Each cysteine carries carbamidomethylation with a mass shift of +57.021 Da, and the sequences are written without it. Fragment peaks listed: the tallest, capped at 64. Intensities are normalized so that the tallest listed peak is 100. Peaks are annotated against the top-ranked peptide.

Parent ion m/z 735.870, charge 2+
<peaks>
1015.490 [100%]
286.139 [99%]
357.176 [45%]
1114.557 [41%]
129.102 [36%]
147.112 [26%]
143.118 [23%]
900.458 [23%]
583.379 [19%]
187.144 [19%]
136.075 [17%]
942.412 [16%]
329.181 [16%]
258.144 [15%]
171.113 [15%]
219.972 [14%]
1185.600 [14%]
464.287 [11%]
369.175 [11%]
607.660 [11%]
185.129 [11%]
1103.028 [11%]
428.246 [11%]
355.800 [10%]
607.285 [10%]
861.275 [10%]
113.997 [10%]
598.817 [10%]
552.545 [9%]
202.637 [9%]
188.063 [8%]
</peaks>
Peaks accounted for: 147.112 = y1+, 464.287 = y4+, 900.458 = y8+, 1015.490 = y9+, 1114.557 = y10+, 1185.600 = y11+, 286.139 = b3+, 357.176 = b4+, 129.102 = y1-H2O+, 258.144 = a3+, 329.181 = a4+, 143.118 = int AV-CO, 171.113 = int AV, 185.129 = int LA
Putative peptide: GDLAVDANNHFGIK
Posterior probability: 90%
PTMs: none; Elemental formula: C64H99N19O21; Monoisotopic mass: 1469.7263 Da; Matched intensity: 70%; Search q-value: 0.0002; From protein: Peptidoglycan hydrolase (SAMN05444388_11381, A0A1M5UBY8); Residues the ladder does not order: G1-L3, A7-H10, F11-I13

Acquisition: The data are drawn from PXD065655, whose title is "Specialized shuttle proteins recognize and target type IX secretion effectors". The sample was prepared from Flavobacterium johnsoniae. Sample conditions: strain: CJ1827 (streptomycin-resistant derivative of ATCC 17061); material: cell lysate; medium: Casitone Yeast Extract (CYE); extract: anti-GFP co-immunoprecipitation after DSSO cross-linking. Enzymatic digestion was performed using trypsin. Measured on Q Exactive Plus. Note that fragments of known charge are reported as if singly charged.